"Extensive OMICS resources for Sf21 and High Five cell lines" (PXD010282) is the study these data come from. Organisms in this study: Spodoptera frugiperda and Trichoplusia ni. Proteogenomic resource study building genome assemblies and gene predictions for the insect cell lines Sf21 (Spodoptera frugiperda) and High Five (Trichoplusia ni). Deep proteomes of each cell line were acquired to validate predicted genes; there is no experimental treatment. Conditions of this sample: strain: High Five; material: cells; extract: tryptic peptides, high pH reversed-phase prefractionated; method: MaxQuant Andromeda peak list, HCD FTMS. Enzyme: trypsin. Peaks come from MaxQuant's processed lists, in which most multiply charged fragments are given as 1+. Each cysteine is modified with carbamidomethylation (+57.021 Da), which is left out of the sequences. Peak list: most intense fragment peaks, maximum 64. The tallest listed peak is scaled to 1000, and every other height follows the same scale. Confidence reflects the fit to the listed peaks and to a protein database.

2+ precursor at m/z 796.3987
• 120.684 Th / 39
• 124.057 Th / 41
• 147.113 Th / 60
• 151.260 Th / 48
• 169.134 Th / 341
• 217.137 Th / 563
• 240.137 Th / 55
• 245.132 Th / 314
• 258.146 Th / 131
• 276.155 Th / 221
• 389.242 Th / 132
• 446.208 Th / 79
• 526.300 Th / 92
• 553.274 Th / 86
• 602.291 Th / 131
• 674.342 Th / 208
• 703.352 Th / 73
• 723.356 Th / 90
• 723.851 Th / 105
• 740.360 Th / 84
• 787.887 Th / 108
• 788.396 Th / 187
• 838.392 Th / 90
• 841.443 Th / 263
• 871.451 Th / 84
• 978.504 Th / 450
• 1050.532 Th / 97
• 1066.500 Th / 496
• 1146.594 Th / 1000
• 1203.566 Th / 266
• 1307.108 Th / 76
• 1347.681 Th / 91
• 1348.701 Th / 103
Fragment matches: [(147.113, "y1"), (276.155, "y2"), (389.242, "y3"), (526.300, "y4"), (841.443, "y7"), (978.504, "y8"), (1146.594, "y10"), (1347.681, "y12"), (674.342, "y12 2+"), (245.132, "b2"), (446.208, "b4"), (838.392, "b8"), (1066.500, "b10"), (1203.566, "b11"), (602.291, "b11 2+"), (723.356, "b13 2+"), (258.146, "y2-H2O"), (217.137, "a2"), (787.887, "precursor-NH3 2+"), (723.851, "b13 2+ 13C"), (788.396, "precursor-NH3 2+ 13C")]
Leading candidate: LMSNPAHSVEHIEK, probability 99%
PTMs: none | Formula: C68H110N20O22S | Calculated mass: 1590.7824 Da | Precursor error: +0.3 ppm